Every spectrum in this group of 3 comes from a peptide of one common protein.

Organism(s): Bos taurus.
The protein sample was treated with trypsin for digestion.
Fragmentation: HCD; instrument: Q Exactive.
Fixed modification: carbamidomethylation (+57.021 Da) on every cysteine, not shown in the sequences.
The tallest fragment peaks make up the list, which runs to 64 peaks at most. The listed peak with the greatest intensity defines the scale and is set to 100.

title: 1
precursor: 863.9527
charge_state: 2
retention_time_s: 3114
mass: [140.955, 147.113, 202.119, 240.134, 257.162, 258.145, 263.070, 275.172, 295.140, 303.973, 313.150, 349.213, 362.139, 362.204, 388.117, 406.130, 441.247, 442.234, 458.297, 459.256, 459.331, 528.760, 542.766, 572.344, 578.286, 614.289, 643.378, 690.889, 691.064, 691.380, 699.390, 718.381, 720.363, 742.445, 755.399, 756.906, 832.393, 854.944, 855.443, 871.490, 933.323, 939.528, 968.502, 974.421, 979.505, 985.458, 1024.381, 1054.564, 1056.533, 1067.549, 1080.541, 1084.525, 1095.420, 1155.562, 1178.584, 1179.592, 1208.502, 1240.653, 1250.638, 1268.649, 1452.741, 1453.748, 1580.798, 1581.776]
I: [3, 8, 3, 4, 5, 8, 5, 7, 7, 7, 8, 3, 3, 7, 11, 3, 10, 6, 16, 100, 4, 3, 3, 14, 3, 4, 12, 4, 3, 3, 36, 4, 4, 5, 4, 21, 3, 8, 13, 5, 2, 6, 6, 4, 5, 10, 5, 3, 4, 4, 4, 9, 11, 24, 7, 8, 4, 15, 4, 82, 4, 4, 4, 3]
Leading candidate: VDDQRLEEVALPSQK
Reliability: 99%
Ions assigned:
y1: 147.113
y2-H2O: 257.162
y2-NH3: 258.145
y2: 275.172
internal-PSQ-H2O: 295.140
internal-PSQ: 313.150
y3: 362.204
y4-H2O: 441.247
y4-NH3: 442.234
y4: 459.256
b9++: 542.766
y5: 572.344
b10++: 578.286
b5: 614.289
y6: 643.378
y12++: 699.390
y7: 742.445
y13++: 756.906
precursor-H2O++: 854.944
precursor-NH3++: 855.443
y8: 871.490
b8: 985.458
a9: 1056.533
b9: 1084.525
b10: 1155.562
a11: 1240.653
b11-H2O: 1250.638
b11: 1268.649
b13: 1452.741
b13 iso1: 1453.748
b14: 1580.798

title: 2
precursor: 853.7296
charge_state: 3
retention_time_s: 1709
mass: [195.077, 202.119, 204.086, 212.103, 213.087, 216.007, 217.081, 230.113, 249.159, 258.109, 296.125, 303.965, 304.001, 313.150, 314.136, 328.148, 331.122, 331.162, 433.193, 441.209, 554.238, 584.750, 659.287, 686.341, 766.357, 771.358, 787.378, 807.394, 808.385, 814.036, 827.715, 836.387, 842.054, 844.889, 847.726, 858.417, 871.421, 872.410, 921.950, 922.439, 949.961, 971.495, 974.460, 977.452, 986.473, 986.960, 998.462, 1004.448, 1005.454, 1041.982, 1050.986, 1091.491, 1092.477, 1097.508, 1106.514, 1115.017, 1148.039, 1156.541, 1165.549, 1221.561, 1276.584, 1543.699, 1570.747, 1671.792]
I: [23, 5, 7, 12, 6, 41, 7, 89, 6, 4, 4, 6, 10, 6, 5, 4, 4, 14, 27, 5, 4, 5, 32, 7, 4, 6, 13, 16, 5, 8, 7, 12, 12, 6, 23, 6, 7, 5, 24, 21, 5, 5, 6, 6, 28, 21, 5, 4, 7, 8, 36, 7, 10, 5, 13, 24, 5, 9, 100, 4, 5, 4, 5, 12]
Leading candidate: TQTQEETQNQERDLAKPEPTES
Reliability: 99%
Ions assigned:
a2: 202.119
b2-H2O: 212.103
b2-NH3: 213.087
y2-H2O: 217.081
b2: 230.113
internal-QE: 258.109
b3-H2O: 313.150
b3-NH3: 314.136
internal-EPT: 328.148
b3: 331.162
y4: 433.193
b4-H2O: 441.209
y6: 659.287
y12++: 686.341
y7: 787.378
y14++: 807.394
precursor-H2O+++: 847.726
y8: 858.417
y15++: 871.421
y16++: 921.950
y9: 971.495
y17-H2O++: 977.452
y17++: 986.473
y18-H2O++: 1041.982
y18++: 1050.986
y19-NH3++: 1106.514
y19++: 1115.017
y20-H2O++: 1156.541
y20++: 1165.549

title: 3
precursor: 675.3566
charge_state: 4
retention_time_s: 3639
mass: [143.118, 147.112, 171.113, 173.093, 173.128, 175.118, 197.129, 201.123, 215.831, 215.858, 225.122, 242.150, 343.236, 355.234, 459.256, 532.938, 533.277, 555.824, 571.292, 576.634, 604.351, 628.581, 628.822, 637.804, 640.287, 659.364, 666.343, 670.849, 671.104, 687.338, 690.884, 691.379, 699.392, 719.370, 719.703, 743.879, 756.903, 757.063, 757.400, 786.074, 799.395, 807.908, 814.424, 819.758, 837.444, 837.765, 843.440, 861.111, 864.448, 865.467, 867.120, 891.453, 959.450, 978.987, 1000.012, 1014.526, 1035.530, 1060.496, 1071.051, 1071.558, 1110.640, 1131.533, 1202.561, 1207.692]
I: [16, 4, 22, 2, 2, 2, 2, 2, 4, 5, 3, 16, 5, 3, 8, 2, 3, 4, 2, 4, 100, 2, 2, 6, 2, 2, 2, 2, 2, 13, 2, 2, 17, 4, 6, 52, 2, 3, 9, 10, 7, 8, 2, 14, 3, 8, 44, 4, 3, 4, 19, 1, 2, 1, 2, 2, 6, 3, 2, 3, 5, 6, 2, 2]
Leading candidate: VAATSIEGSRVDDQRLEEVALPSQK
Reliability: 99%
Ions assigned:
a2: 143.118
y1: 147.112
b2: 171.113
y3-NH3++: 173.093
b3: 242.150
y4: 459.256
precursor-H2O++++: 670.849
precursor-NH3++++: 671.104
y12-NH3++: 690.884
y12-NH3++ iso1: 691.379
y12++: 699.392
y19+++: 719.370
y19+++ iso1: 719.703
y13++: 756.903
y20+++: 757.063
y21+++: 786.074
y14++: 814.424
y22+++: 819.758
y23+++: 843.440
y24+++: 867.120
b18++: 978.987

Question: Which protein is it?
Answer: A-kinase anchoring protein 12 (AKAP12, A0A3Q1MSB2).